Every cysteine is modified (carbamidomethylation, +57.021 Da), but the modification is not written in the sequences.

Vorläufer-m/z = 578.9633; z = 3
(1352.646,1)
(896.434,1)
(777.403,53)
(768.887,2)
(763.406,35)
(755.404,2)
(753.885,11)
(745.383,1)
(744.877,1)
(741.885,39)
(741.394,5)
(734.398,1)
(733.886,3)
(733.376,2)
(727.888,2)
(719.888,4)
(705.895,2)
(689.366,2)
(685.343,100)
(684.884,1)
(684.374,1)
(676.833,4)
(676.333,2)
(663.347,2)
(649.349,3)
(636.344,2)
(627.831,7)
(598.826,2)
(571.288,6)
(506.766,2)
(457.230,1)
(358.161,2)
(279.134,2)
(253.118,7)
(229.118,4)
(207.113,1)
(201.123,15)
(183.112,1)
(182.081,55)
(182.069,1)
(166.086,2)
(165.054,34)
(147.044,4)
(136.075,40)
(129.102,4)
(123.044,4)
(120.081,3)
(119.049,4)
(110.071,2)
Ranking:
1. DIEVNTRRAQADLAY - 0.99
Modified residues: none; Elemental formula: C73H119N23O26; Monoisotopic mass: 1733.8697 Da; Explained intensity: 72%; From protein: Flotillin-1 (FLOT1, O75955); Order not shown by the fragments: D1-I2, N5-A11
Peak identities: 136.075 -> imm. Y, 182.081 -> y1, 201.123 -> a2, 229.118 -> b2, 253.118 -> y2, 358.161 -> b3, 457.230 -> b4, 627.831 -> b11++, 676.333 -> b12-H2O++, 676.833 -> b12-NH3++, 685.343 -> b12++, 689.366 -> y12++, 733.376 -> b13-NH3++, 741.885 -> b13++, 744.877 -> y13-H2O++, 745.383 -> y13-H2O++ 13C, 753.885 -> y13++, 768.887 -> b14-NH3++, 777.403 -> b14++, 1352.646 -> b12-NH3

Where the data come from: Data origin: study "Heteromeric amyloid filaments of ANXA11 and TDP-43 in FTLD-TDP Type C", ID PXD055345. Origin (species): Homo sapiens. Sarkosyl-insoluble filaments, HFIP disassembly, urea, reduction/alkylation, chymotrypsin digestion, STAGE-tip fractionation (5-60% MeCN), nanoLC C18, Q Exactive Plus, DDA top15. Sample details: material: prefrontal cortex, sarkosyl-insoluble filament extract; clinical group: FTLD-TDP type C; extract: sarkosyl-insoluble, chymotrypsin digest; fraction: 2. Peptides were generated by digestion with chymotrypsin. Fragmentation: HCD; instrument: Q Exactive Plus.